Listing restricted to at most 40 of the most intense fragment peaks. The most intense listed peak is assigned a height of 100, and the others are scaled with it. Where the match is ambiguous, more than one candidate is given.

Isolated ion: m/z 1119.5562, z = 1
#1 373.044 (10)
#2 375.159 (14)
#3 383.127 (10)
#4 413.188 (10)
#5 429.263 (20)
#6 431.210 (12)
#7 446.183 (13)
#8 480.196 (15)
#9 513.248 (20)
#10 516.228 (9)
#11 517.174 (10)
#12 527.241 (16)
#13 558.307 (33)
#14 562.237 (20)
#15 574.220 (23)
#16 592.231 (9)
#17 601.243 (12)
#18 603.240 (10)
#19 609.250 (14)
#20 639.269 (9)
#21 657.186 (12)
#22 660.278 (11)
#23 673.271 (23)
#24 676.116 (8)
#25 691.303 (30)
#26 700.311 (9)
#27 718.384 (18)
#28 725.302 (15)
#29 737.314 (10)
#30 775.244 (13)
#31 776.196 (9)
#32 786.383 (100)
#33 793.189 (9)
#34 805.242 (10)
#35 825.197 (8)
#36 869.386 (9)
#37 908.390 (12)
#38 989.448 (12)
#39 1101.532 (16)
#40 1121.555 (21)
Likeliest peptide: METTVEPVTL (weak, 60%)
Neutral mass: 1118.549 Da
Annotation:
#1 373.044 (10) (?)
#2 375.159 (14) (?)
#3 383.127 (10) (?)
#4 413.188 (10) (?)
#5 429.263 (20) (y(4))
#6 431.210 (12) (internal ETTV)
#7 446.183 (13) (?)
#8 480.196 (15) (?)
#9 513.248 (20) (?)
#10 516.228 (9) (?)
#11 517.174 (10) (?)
#12 527.241 (16) (?)
#13 558.307 (33) (y(5))
#14 562.237 (20) (b(5))
#15 574.220 (23) (?)
#16 592.231 (9) (?)
#17 601.243 (12) (?)
#18 603.240 (10) (?)
#19 609.250 (14) (?)
#20 639.269 (9) (?)
#21 657.186 (12) (?)
#22 660.278 (11) (?)
#23 673.271 (23) (b(6)-H2O)
#24 676.116 (8) (?)
#25 691.303 (30) (b(6))
#26 700.311 (9) (?)
#27 718.384 (18) (?)
#28 725.302 (15) (?)
#29 737.314 (10) (?)
#30 775.244 (13) (?)
#31 776.196 (9) (?)
#32 786.383 (100) (?)
#33 793.189 (9) (?)
#34 805.242 (10) (?)
#35 825.197 (8) (?)
#36 869.386 (9) (b(8)-H2O)
#37 908.390 (12) (?)
#38 989.448 (12) (?)
#39 1101.532 (16) (precursor-H2O)
#40 1121.555 (21) (?)

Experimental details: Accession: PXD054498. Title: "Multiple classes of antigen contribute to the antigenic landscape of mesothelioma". Material from Homo sapiens was analysed. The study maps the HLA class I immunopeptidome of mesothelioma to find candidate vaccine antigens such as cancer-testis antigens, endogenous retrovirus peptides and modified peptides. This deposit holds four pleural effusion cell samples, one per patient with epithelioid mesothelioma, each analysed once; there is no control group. Recorded for this sample: material: pleural effusion cells; clinical group: epithelioid malignant pleural mesothelioma; extract: HLA class I peptides (W6/32 immunoprecipitation). Protease digestion: not performed. The peptides were measured on Bruker Daltonics timsTOF series.